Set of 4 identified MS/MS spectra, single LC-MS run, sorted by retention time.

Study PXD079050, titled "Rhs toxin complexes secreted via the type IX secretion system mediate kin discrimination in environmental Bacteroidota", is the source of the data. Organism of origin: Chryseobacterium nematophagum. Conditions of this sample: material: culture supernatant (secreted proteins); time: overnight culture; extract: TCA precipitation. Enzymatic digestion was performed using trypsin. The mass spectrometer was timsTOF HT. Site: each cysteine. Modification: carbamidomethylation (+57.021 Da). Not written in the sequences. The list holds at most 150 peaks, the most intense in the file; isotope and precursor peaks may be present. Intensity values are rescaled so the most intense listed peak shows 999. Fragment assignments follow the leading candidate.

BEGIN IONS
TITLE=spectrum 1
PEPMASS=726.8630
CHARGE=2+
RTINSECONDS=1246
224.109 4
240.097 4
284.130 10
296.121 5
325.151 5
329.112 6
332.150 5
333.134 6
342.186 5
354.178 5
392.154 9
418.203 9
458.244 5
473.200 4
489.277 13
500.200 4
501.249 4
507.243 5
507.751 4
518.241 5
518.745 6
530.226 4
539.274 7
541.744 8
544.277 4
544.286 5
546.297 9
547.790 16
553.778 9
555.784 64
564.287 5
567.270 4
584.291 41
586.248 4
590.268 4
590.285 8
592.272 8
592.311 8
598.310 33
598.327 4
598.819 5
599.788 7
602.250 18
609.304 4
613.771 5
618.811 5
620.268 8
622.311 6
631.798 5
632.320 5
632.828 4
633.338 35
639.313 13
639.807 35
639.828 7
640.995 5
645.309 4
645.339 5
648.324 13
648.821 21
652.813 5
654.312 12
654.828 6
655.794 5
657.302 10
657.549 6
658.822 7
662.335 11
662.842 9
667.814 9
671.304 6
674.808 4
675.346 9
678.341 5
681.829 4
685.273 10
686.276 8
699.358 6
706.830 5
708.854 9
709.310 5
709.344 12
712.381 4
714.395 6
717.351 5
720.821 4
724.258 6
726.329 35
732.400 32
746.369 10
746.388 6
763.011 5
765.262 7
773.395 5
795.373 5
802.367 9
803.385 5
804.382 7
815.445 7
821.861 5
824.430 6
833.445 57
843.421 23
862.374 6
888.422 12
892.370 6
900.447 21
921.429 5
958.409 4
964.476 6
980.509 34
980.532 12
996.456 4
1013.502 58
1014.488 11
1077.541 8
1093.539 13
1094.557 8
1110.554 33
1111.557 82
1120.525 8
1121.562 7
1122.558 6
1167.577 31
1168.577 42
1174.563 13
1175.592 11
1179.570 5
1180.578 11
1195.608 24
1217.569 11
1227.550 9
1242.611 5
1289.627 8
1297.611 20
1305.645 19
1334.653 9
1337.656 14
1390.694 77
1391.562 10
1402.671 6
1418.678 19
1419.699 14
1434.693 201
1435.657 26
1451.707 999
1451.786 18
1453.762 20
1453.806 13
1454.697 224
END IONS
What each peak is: y(3) = 418.203; y(4) = 546.297; y(5) = 633.338; y(6) = 732.400; y(7) = 833.445; y(8) = 980.509; y(9) = 1094.557; y(9) 2+ = 547.790; y(10) = 1195.608; y(10) 2+ = 598.310; y(11) 2+ = 662.335; b(4) = 473.200; b(5) = 620.268; b(11) 2+ = 639.807; y(6)-H2O = 714.395; y(7)-H2O = 815.445; y(9)-NH3 = 1077.541; y(9)-NH3 2+ = 539.274; y(11)-H2O = 1305.645; b(2)-H2O = 240.097; b(5)-H2O = 602.250; b(7)-H2O = 802.367; a(5) = 592.272; y(11) 2+ isotope = 662.842
Match: EQTNFTVSKNER, 0.90

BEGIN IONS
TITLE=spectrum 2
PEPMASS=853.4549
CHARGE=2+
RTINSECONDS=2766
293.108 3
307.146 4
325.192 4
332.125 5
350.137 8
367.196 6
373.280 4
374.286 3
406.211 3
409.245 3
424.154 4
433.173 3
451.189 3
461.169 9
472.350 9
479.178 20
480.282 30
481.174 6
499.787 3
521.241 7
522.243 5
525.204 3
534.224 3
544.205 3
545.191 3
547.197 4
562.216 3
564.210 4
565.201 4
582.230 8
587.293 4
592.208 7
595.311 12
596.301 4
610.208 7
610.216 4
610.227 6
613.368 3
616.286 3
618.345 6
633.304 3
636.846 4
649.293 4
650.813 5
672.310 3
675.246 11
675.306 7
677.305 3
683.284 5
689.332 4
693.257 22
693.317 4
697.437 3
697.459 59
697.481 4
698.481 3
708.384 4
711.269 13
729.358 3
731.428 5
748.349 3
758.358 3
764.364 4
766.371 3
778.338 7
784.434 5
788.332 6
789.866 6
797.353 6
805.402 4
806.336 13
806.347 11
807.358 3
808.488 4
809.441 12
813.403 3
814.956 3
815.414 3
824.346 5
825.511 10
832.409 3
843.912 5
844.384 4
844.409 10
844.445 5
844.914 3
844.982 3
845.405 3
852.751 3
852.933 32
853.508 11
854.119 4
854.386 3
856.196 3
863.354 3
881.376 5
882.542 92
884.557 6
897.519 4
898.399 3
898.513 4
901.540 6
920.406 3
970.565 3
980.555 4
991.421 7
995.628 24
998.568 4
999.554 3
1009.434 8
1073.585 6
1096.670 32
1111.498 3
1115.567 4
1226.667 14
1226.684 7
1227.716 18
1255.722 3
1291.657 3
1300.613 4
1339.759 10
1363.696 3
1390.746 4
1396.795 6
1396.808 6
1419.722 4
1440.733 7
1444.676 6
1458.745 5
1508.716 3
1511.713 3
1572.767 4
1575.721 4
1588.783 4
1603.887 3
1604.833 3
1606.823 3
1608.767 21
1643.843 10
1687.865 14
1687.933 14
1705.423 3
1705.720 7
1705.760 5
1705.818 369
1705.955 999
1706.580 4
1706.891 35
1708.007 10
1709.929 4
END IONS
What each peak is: y(3) = 373.280; y(4) = 472.350; y(6) = 697.459; y(7) = 825.511; y(8) = 882.542; y(9) = 995.628; y(10) = 1096.670; y(11) = 1227.716; b(3) = 350.137; b(4) = 479.178; b(5) = 610.216; b(6) = 711.269; b(7) = 824.346; b(8) = 881.376; b(9) = 1009.434; y(7)-NH3 = 808.488; b(3)-H2O = 332.125; b(4)-H2O = 461.169; b(5)-H2O = 592.208; b(6)-H2O = 693.257; b(7)-H2O = 806.336; b(8)-H2O = 863.354; b(9)-H2O = 991.421; p-H2O 2+ = 844.445
Match: EGYEMTIGQPQVILK, 0.90
Likely also present: LRDQTGLITLDLGYK, 2+, precursor 853.49. Ions: y(3) = 367.196; y(4) = 480.282; y(5) = 595.311; b(7) = 784.434; y(7) = 809.441; b(8) = 897.519; b(9) = 998.568; b(12) = 1339.759

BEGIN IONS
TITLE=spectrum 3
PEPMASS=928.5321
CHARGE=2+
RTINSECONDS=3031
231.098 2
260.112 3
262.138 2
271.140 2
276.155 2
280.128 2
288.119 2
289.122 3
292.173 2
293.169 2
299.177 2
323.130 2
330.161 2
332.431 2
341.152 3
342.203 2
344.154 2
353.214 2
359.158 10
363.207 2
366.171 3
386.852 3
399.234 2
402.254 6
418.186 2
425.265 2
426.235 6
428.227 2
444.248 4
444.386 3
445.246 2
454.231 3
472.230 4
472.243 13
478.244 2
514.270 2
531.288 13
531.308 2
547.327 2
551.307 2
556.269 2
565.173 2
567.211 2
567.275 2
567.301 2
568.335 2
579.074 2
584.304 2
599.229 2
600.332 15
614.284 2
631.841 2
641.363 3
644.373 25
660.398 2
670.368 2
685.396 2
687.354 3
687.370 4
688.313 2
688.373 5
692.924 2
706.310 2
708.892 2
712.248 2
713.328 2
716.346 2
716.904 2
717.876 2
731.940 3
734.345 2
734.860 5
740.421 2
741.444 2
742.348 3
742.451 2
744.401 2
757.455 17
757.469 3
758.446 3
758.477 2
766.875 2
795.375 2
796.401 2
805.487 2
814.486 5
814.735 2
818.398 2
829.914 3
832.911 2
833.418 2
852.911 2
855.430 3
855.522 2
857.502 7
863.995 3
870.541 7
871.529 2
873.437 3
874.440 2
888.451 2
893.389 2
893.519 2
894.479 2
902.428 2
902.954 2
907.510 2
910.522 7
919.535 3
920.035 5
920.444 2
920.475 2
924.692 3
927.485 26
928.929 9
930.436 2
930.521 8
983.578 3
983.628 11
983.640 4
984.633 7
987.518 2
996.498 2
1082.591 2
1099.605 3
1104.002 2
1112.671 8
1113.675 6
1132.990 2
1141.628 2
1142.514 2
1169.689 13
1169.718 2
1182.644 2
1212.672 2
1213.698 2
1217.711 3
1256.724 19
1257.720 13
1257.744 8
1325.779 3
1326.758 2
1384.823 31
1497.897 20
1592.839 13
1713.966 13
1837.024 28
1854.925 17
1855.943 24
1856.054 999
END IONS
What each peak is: y(4) = 531.288; y(5) = 644.373; y(6) = 757.455; y(7) = 870.541; y(8) = 983.628; y(9) = 1112.671; y(10) = 1169.689; y(11) = 1256.724; y(12) = 1384.823; y(12) 2+ = 692.924; y(13) = 1497.897; y(15) = 1713.966; y(15) 2+ = 857.502; b(4) = 359.158; b(5) = 472.243; b(6) = 600.332; b(7) = 687.370; b(8) = 744.401; b(9) = 873.437; b(11) = 1099.605; b(12) = 1212.672; b(13) = 1325.779; y(4)-NH3 = 514.270; y(6)-NH3 = 740.421; b(4)-H2O = 341.152; b(5)-H2O = 454.231; b(9)-H2O = 855.430; b(11)-NH3 = 1082.591; a(5) = 444.248; p-H2O 2+ = 919.535; p = 1856.054; b(9) isotope = 874.440; p-H2O 2+ isotope = 920.035; y(8) isotope = 984.633; y(9) isotope = 1113.675; y(11) isotope = 1257.720
Match: AASELKSGEILLLENLR, 0.90

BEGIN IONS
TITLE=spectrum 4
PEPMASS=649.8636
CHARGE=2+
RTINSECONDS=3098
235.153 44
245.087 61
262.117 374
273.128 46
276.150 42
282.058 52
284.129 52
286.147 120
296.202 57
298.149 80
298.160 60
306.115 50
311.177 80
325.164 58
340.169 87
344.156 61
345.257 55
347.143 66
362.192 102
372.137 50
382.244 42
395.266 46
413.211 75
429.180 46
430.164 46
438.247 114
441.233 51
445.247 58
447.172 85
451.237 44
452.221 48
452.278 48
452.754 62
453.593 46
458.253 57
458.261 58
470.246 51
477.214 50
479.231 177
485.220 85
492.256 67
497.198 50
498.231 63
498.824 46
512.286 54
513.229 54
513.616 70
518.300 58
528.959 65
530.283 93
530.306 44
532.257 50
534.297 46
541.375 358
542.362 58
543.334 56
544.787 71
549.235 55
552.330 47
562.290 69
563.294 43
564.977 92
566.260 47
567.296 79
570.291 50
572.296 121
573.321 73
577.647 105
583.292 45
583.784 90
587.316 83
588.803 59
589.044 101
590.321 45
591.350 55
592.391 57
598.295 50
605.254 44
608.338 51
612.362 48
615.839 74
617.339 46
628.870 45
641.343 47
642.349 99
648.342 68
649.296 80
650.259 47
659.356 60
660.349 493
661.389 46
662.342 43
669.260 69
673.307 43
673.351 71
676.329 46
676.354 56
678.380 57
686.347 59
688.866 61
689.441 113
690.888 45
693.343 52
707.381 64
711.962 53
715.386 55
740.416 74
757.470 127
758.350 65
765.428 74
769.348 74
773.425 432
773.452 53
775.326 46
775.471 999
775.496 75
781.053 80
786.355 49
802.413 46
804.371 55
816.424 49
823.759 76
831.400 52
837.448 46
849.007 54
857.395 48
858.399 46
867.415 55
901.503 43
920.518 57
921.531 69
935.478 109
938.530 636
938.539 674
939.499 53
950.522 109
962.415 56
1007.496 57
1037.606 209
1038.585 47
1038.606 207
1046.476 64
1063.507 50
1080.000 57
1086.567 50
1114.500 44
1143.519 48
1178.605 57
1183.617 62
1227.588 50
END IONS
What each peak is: y(5) = 541.375; y(7) = 775.471; y(8) = 938.530; y(9) = 1037.606; b(2) = 262.117; b(6) = 758.350; y(7)-H2O = 757.470; y(8)-H2O = 920.518; b(3)-NH3 = 344.156; p-NH3 2+ = 641.343; PVVV internal = 395.266; y(9) isotope = 1038.606
Match: FNVYSFPVVVK, 0.90